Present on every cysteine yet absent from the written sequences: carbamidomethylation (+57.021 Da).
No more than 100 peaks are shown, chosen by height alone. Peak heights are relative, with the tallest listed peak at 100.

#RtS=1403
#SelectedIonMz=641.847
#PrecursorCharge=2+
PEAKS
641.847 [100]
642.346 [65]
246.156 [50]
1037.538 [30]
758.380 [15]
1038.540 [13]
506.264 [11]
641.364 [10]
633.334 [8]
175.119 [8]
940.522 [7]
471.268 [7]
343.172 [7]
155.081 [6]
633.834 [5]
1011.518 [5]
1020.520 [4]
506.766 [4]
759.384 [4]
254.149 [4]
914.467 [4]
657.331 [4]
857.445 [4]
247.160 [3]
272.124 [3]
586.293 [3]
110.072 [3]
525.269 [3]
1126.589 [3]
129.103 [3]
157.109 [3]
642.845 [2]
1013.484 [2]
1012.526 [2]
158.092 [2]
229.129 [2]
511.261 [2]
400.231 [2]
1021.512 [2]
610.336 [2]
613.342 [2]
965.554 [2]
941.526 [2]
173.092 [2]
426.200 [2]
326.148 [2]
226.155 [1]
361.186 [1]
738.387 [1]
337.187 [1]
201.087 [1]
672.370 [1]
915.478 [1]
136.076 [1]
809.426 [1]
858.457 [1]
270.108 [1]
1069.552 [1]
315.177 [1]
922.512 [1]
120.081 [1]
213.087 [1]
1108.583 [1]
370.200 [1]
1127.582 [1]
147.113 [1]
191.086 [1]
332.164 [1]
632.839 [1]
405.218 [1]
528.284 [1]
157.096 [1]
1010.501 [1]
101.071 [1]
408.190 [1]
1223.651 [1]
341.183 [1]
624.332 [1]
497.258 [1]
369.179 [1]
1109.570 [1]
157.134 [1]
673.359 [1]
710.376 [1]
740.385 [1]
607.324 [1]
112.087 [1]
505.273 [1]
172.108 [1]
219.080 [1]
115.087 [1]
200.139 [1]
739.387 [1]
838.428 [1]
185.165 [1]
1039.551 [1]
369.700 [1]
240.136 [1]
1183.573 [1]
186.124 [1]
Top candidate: RGEPAVQALDAR (99%)
Modified residues: none
Elemental formula: C53H91N19O18
Explained intensity: 71%
Cleavages seen: 10 of 11
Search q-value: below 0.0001
Protein: Protein-export membrane protein SecF (secF, Q0RNU2)
Residues: 304-315
Stretches of unproven order: P4-A5
Fragment matches:
175.119  y(1)
246.156  y(2)
361.186  y(3)
673.359  y(6)
337.187  y(6)(2+)
940.522  y(9)
1069.552  y(10)
1126.589  y(11)
343.172  b(3)
511.261  b(5)
610.336  b(6)
738.387  b(7)
369.700  b(7)(2+)
809.426  b(8)
405.218  b(8)(2+)
922.512  b(9)
1037.538  b(10)
1108.583  b(11)
157.109  y(1)-H2O
158.092  y(1)-NH3
229.129  y(2)-NH3
528.284  y(5)-NH3
1109.570  y(11)-NH3
326.148  b(3)-NH3
1020.520  b(10)-NH3
315.177  a(3)
632.839  p-H2O(2+)
633.334  p-NH3(2+)
641.847  p(2+)
101.071  Q immonium
112.087  R-NH3 immonium
247.160  y(2) M+1
633.834  p-NH3(2+) M+1
642.346  p(2+) M+1
642.845  p(2+) M+2
739.387  b(7) M+1
941.526  y(9) M+1
1038.540  b(10) M+1
1039.551  b(10) M+2

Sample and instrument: Sample from Frankia alni ACN14a. The sample: strain: ACN14a. The digest was prepared with trypsin. Which instrument? Q Exactive.